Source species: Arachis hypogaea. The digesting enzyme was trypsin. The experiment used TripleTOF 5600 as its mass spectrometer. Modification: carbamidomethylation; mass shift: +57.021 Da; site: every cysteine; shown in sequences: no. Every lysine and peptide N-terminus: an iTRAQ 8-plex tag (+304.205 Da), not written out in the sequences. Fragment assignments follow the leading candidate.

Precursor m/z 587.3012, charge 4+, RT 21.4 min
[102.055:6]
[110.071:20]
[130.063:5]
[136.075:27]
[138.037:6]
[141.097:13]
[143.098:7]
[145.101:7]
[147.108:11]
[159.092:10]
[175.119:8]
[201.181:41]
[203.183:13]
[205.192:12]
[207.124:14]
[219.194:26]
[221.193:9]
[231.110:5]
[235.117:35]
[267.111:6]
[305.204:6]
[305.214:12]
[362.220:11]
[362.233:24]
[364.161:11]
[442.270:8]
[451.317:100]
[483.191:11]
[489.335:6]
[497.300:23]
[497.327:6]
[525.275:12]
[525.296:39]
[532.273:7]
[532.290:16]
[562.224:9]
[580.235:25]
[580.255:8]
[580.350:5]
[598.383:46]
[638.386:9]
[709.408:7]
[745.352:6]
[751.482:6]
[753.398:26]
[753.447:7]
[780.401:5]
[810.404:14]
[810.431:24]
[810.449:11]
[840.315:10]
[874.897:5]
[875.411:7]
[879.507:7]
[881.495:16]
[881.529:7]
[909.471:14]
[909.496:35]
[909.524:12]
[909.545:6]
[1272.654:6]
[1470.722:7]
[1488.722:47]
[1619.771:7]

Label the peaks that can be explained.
{"451.317": "y1+", "598.383": "y2+", "362.233": "b1+", "525.296": "b2+", "638.386": "b3+", "753.398": "b4+", "810.431": "b5+", "909.496": "b6+", "1272.654": "b9+", "1488.722": "b11+", "1619.771": "b12+", "810.404": "b12++", "874.897": "b13++", "709.408": "y3-H2O+", "1470.722": "b11-H2O+", "497.300": "a2+", "881.495": "a6+", "207.124": "int PH-CO", "235.117": "int PH", "364.161": "int PHE", "580.235": "int PHETD", "102.055": "imm E", "110.071": "imm H", "136.075": "imm Y", "305.214": "cleaved tag"}

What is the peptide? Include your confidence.
GYIDGVPHETDMEFK 99%

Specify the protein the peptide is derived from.
Enoyl reductase (ER) domain-containing protein (Ahy_A04g017086, A0A445D9V6), residues 17 to 31.

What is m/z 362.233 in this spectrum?
m/z 362.233 corresponds to b1+, i.e. the first residue (G), charge 1+.

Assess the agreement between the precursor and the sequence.
Taking 587.3029 as the calculated m/z, the error equals -2.8 ppm.

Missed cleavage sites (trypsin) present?
No missed sites.